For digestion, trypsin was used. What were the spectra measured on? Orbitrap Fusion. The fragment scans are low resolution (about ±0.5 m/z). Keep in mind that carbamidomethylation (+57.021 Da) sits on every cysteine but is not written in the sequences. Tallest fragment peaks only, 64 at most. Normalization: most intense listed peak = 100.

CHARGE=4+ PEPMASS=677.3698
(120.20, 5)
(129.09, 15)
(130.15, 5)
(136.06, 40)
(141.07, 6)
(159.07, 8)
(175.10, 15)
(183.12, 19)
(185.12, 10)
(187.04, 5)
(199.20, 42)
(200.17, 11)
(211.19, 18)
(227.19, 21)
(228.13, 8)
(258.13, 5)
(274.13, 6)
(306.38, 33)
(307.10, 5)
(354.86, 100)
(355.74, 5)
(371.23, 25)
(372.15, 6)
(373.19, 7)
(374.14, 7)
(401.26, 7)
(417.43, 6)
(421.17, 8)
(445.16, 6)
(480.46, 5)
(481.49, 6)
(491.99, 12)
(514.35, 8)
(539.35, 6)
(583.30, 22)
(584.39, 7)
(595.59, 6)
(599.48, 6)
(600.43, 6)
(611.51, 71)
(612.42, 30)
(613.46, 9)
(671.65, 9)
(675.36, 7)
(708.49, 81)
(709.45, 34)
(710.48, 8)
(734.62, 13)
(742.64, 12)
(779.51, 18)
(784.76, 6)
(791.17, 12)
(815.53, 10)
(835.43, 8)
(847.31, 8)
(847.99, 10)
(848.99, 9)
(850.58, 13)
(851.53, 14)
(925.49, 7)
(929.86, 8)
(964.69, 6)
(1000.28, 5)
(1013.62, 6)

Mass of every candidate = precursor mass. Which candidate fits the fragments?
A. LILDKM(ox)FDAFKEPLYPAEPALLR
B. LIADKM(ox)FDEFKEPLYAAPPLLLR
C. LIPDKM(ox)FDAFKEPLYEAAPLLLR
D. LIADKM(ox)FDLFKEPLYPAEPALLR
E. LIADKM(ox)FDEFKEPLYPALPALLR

(B)
b and y ions matched to peaks: 6 for A, 19 for B, 8 for C, 5 for D and 12 for E.

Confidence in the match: 99%
Fragment ions: y1 = 175.10; y3 = 401.26; y4 = 514.35; y5 = 611.51; y5²⁺ = 306.38; y6 = 708.49; y6²⁺ = 354.86; y7 = 779.51; y8 = 850.58; y9 = 1013.62; b2 = 227.19; b7 = 835.43; b12²⁺ = 742.64; b13²⁺ = 791.17; b16²⁺ = 964.69; a2 = 199.20; imm(F) = 120.20; imm(Y) = 136.06; y6 13C = 709.45